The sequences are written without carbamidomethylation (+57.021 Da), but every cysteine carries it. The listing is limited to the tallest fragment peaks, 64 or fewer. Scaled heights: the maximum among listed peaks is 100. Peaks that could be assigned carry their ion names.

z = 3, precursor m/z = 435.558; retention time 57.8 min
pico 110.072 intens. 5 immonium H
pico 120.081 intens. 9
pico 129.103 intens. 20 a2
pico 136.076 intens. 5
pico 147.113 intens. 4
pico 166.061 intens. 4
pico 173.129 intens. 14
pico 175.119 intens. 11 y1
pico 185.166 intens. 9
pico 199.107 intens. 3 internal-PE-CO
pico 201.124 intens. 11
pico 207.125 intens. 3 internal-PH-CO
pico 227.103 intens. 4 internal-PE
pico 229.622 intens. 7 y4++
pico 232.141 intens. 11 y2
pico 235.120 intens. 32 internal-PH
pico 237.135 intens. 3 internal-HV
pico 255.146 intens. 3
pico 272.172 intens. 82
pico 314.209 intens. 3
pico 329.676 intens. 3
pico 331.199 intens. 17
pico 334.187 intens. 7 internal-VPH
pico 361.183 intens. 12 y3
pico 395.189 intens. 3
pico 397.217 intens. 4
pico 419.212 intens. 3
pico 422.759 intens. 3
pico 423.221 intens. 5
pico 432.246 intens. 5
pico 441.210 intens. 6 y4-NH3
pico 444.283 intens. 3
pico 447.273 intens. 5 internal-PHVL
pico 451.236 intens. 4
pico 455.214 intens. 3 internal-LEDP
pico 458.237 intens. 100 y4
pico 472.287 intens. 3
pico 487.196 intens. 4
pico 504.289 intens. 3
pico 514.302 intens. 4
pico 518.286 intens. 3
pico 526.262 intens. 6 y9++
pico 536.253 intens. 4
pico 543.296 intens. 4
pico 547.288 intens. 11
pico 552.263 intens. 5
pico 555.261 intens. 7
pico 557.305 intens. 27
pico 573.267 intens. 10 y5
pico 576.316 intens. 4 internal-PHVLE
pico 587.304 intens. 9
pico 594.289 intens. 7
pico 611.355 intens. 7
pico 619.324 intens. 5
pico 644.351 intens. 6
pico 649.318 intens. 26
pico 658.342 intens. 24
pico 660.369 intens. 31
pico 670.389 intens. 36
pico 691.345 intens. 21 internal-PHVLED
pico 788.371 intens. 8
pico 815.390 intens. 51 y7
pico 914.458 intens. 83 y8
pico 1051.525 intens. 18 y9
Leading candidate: GVPHVLEDPEGR [98%]
Modified residues: none
Chemical formula: C56H89N17O19
Calculated monoisotopic mass: 1303.6521 Da
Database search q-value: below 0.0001
Measured neutral mass: 1303.652 Da

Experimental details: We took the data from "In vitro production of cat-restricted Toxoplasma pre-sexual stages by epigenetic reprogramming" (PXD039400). Species in the dataset: Homo sapiens and Toxoplasma gondii RH. The sample: strain: RH AP2XII-1 mAID / AP2XI-2 mAID; material: infected human foreskin fibroblast cells; genotype: AP2XII-1 and AP2XI-2 conditional double knockdown (auxin-inducible degron); treatment: indole-3-acetic acid (AP2 depletion); time: 48 h; medium: DMEM with 10% fetal bovine serum. Protease for the digest: trypsin. Instrument: Q Exactive HF.